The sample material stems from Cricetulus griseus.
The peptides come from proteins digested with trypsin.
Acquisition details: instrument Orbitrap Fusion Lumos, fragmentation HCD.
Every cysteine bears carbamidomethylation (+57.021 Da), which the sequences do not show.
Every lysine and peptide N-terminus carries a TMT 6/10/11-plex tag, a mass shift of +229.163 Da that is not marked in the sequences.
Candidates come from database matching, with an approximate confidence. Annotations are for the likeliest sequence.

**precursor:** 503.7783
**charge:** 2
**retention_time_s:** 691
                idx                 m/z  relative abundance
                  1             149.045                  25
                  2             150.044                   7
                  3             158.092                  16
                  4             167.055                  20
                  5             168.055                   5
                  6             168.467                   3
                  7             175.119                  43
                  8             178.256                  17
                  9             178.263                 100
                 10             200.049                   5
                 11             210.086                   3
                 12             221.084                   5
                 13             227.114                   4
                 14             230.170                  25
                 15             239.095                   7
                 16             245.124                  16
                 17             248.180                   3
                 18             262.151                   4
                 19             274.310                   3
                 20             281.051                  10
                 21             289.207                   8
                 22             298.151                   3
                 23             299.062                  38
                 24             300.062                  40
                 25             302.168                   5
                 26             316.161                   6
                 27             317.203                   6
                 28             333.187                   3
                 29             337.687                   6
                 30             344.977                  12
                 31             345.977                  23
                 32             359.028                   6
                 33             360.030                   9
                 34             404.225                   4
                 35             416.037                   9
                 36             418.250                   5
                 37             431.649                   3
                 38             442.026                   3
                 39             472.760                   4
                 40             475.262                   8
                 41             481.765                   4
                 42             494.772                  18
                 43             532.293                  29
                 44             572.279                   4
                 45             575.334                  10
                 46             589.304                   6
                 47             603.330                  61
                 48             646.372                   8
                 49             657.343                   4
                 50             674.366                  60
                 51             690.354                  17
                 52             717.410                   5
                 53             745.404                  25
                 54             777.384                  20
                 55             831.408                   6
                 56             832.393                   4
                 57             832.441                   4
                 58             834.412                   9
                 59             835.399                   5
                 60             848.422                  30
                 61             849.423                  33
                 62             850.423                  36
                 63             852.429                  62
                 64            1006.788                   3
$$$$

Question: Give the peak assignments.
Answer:
175.119: y1
262.151: y2
333.187: y3
404.225: y4
475.262: y5
589.304: y6
690.354: y7
317.203: b1
418.250: b2
532.293: b3
603.330: b4
674.366: b5
745.404: b6
832.441: b7
158.092: y1-NH3
245.124: y2-NH3
316.161: y3-NH3
572.279: y6-NH3
657.343: b5-NH3
289.207: a1
575.334: a4
646.372: a5
717.410: a6
494.772: prec-H2O 2+
230.170: cleaved tag

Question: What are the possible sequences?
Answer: STNAAASR - high

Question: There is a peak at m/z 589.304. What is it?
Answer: Peak m/z 589.304 -> y6: the last 6 residues (NAAASR), charge 1+.

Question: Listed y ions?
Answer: y1, y2, y3, y4, y5, y6 and y7.

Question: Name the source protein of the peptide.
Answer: Arginine and glutamate rich 1 (Arglu1, A0A8C2M911), residues 60 to 67.